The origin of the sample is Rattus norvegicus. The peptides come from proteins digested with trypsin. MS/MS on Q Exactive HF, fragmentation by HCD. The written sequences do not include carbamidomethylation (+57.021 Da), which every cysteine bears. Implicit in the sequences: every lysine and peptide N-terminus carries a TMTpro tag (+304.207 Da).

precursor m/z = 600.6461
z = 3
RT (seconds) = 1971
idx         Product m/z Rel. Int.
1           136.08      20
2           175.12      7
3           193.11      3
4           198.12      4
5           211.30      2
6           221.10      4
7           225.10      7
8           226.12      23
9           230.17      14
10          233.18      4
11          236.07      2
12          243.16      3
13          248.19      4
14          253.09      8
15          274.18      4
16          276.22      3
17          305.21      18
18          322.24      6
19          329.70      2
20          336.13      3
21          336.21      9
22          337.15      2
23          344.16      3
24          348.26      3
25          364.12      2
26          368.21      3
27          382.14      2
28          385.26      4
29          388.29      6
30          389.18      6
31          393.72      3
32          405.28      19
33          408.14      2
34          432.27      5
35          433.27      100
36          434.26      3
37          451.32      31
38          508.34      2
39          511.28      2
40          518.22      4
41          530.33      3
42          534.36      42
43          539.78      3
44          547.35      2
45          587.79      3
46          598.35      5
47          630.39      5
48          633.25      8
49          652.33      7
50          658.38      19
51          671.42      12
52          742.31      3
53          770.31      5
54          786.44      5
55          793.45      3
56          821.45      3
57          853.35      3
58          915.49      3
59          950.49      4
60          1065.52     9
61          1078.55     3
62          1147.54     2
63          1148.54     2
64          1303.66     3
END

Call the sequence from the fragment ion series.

The precursor ion (m/z 600.6461, charge 3+) has a neutral mass of 1798.916 Da.

We read the b series from the N-terminus, starting from a proton (1.007):
b1 433.27: +432.26 = Q with the terminal +304.21
b2 530.33: +97.06 = P
b3 658.38: +128.05 = Q
b4 821.45: +163.07 = Y
b5 950.49: +129.04 = E
b6 1065.52: +115.03 = D
From the final b ion to the whole peptide (MH+ minus water): 716.39 = residues left unassigned

These steps get as far as QPQYED(716.39 Da), leaving the gaps open.

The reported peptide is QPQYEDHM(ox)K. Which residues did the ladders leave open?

HM(ox)K(tmtpro) weighs 716.396, for the gap of 716.39.
The peptide's calculated mass is 1798.917 Da.

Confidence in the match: confident, 99%
Peaks accounted for:
433.27  b1
534.36  y2-CH4SO
451.32  y1
226.12  internal PQ
136.08  imm(Y)
658.38  b3
405.28  a1
305.21  whole tag
671.42  y3-CH4SO
1065.52  b6
336.21  y3-CH4SO²⁺
633.25  internal PQYED
253.09  internal DH
225.10  internal DH-CO
389.18  internal PQY
770.31  internal PQYEDH
598.35  y2
786.44  y4-CH4SO
630.39  a3
518.22  internal PQYE
950.49  b5
198.12  internal PQ-CO
821.45  b4
793.45  a4
1078.55  y6-CH4SO
1303.66  y8-CH4SO
530.33  b2
915.49  y5-CH4SO
368.21  y3²⁺
364.12  internal EDH-H2O
382.14  internal EDH
408.14  internal YED